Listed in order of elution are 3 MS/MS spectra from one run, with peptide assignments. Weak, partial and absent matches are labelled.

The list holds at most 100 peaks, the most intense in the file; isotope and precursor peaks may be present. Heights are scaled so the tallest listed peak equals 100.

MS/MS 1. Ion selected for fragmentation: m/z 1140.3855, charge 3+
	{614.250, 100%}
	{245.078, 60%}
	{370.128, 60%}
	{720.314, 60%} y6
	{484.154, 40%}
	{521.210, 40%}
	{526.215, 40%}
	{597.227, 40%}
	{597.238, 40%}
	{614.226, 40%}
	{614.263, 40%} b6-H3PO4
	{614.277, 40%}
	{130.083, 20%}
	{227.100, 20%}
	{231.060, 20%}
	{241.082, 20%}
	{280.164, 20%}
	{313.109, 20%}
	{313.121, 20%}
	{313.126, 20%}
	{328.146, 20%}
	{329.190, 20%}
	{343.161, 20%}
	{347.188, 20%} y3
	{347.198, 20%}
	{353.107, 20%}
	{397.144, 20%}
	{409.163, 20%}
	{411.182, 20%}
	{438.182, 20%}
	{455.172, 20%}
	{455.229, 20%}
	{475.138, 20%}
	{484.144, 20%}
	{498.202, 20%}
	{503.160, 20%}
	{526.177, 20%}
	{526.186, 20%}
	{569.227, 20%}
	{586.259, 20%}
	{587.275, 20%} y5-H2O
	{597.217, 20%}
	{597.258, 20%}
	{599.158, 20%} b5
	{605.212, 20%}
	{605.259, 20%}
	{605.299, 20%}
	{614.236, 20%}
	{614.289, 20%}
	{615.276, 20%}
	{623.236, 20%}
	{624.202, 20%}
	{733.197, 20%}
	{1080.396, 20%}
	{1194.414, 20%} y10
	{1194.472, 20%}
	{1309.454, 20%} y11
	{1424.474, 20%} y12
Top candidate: MGT[Phospho]NDLPET[Phospho]TDDEEGDDDDDDDEDEEEAK, probability 0.45; or MGT[Phospho]NDLPETT[Phospho]DDEEGDDDDDDDEDEEEAK, probability 0.40
The fragments leave the site open.
Neutral mass: 3418.135 Da

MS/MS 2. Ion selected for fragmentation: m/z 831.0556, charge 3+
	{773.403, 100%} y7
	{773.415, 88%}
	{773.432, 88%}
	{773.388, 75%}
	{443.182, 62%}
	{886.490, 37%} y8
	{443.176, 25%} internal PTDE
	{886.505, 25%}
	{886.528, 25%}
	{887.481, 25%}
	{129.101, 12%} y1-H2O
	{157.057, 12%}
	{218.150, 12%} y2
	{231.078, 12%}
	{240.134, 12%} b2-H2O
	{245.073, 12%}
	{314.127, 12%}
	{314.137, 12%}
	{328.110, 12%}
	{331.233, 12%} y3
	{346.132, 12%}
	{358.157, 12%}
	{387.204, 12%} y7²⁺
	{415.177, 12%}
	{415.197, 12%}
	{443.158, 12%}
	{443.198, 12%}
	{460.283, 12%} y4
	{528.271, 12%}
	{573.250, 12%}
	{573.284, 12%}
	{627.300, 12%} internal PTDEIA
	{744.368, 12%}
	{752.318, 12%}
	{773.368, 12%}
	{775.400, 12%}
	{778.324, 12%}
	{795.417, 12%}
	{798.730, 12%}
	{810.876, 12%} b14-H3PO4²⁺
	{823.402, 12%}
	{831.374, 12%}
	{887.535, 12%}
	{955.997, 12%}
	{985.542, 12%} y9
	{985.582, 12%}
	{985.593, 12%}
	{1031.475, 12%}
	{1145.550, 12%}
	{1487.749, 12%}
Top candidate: EKQTS[Phospho]RAS[Phospho]VDDEVLPTDEIAK, probability 0.35; or EKQT[Phospho]S[Phospho]RASVDDEVLPTDEIAK, probability 0.30; or EKQT[Phospho]SRAS[Phospho]VDDEVLPTDEIAK, probability 0.25
The fragments leave the site open.
Neutral mass: 2490.145 Da

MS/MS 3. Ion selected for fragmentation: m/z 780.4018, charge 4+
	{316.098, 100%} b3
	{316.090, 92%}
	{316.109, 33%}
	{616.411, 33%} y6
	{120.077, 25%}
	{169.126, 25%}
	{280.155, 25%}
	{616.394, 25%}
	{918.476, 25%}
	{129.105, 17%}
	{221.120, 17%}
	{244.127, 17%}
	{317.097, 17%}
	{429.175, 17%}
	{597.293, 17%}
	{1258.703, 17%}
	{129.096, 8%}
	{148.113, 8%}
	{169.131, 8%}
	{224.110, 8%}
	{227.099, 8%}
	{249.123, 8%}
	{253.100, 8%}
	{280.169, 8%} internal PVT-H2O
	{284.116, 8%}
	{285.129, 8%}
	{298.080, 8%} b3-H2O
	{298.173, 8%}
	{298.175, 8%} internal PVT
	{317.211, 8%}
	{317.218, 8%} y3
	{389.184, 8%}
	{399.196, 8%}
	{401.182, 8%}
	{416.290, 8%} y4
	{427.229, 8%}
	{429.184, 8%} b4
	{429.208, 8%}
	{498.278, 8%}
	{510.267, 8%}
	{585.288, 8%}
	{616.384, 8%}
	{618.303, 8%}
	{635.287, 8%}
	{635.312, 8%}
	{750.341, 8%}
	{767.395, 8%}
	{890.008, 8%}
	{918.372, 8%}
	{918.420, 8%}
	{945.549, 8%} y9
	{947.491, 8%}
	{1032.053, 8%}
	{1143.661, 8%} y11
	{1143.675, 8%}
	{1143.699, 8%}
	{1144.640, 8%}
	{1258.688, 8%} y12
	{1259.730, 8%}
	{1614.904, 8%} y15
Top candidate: [Gln->pyro-Glu]-QGM[Oxidation]LPVTFANPADYDKIDPTDTISIVGLK, probability 0.90
Bonds covered: 9 of 28; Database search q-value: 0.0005; Neutral mass: 3117.578 Da

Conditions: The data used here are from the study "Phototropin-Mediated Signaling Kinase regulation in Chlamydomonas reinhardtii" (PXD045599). The sample was sourced from Chlamydomonas reinhardtii. Phosphoproteomics of Chlamydomonas reinhardtii wild type and phototropin mutant cells to find kinases in the phototropin signaling pathway. Cells were dark acclimated and then exposed to blue light. Peptides were produced with trypsin as the protease. Data were collected on TripleTOF 5600.